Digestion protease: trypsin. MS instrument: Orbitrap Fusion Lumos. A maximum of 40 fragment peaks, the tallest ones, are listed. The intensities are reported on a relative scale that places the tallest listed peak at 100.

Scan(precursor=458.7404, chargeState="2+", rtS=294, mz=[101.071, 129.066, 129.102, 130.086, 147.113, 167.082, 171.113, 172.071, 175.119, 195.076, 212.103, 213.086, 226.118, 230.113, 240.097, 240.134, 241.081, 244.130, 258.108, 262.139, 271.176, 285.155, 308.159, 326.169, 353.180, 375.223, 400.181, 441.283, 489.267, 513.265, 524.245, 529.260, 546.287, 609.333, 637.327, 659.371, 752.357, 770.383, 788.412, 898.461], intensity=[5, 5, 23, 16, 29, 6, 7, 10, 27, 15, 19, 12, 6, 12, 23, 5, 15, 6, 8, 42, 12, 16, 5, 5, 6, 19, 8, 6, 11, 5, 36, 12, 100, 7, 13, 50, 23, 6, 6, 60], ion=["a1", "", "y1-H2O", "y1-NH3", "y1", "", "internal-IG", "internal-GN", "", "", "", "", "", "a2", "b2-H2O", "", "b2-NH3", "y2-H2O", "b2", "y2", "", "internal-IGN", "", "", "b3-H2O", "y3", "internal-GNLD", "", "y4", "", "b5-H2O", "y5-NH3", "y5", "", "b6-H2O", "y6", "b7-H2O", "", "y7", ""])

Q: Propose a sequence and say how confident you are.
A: {"QEIGNLDK": 0.99}

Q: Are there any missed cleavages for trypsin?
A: None were missed.

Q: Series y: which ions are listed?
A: y1, y2, y3, y4, y5, y6 and y7.

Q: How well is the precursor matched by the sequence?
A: Computed m/z 458.7404, giving +0.1 ppm error.